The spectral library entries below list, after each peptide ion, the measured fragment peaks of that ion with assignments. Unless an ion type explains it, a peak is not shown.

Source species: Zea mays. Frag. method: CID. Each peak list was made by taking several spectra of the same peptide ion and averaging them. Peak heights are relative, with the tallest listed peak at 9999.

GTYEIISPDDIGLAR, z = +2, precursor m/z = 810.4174
293.110  1321 "internal-YE", 304.125  1420 "b3-18", 416.255  685 "y4", 423.184  900 "a4", 451.176  4392 "b4", 529.338  679 "y5", 536.264  1542 "a5", 546.248  1780 "b5-18",
564.258  5346 "b5", 644.363  771 "y6", 649.346  1085 "a6", 659.332  944 "b6-18", 677.343  2013 "b6", 736.379  759 "a7", 764.373  1656 "b7", 801.404  814 "precursor-18^2",
801.905  1029 "precursor-18^2+i", 856.442  7778 "y8", 943.472  9999 "y9", 1056.554  6303 "y10", 1169.635  1269 "y11"
Confidence in the match: 99%

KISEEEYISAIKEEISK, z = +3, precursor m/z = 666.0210
459.258  1505 "y8^2", 476.264  1094 "y4", 566.774  1107 "b10-18^2", 587.298  1515 "b5", 605.304  1898 "y5", 660.008  1525 "precursor-18^3", 660.343  6081 "precursor-17^3", 688.339  1128 "a6",
716.336  5165 "b6", 733.396  3913 "y6", 877.923  9999 "y15^2", 879.403  7404 "b7", 917.522  1630 "y8", 992.484  2207 "b8", 1004.547  5277 "y9"
Confidence in the match: 99%

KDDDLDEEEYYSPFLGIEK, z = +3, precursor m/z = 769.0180
402.230  1691 "y7^2", 445.745  1224 "y8^2", 446.249  1821 "y4", 527.278  815 "y9^2", 545.205  1379 "b9^2", 559.336  1019 "y5", 587.256  844 "b5", 626.737  1409 "b10^2",
702.285  1248 "b6", 706.404  1222 "y6", 708.269  806 "b11^2", 751.783  1322 "b12^2", 752.287  1522 "b12^2+i", 763.004  1080 "precursor-18^3", 803.454  9999 "y7", 831.325  1719 "b7",
890.485  7221 "y8", 960.365  2195 "b8", 1053.549  3762 "y9", 1089.409  5239 "b9", 1216.610  843 "y10", 1252.470  2494 "b10"
Confidence in the match: 99%

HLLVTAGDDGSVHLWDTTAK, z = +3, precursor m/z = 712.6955
251.146  4347 "b2", 346.221  1900 "b3-18", 364.225  4264 "b3", 463.294  2700 "b4", 486.242  2792 "y8^2", 535.262  2000 "y5", 651.817  3465 "b13^2", 707.015  3513 "precursor-17^3",
721.340  7391 "y6", 751.338  2272 "y14^2", 751.839  3568 "y14^2+i", 786.856  2496 "y15^2", 787.354  3256 "y15^2+i", 834.422  8519 "y7", 837.378  6086 "y16^2", 877.904  1713 "y17-18^2",
886.908  5087 "y17^2", 922.451  3014 "b9", 943.455  9999 "y18^2", 971.477  4368 "y8", 979.475  3334 "b10"
Confidence in the match: 99%

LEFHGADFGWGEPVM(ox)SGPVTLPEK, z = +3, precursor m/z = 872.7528
373.202  2138 "y3", 486.282  1056 "y4", 537.772  1050 "y10^2", 587.325  1276 "y5", 609.263  723 "b11^2", 635.830  9999 "y12^2", 673.784  2885 "b12^2", 722.310  1161 "b13^2",
770.340  867 "b7", 771.842  996 "b14^2", 783.451  1157 "y7", 840.469  1385 "y8", 845.358  907 "b15^2", 867.067  912 "precursor-17^3", 888.876  788 "b16^2", 927.501  1705 "y9",
974.426  754 "b9", 975.420  843 "b9+i", 1074.533  1525 "y10", 1113.505  426 "b21-18^2", 1160.505  843 "b10", 1173.604  649 "y11", 1270.656  1191 "y12", 1346.565  1975 "b12"
Confidence in the match: 99%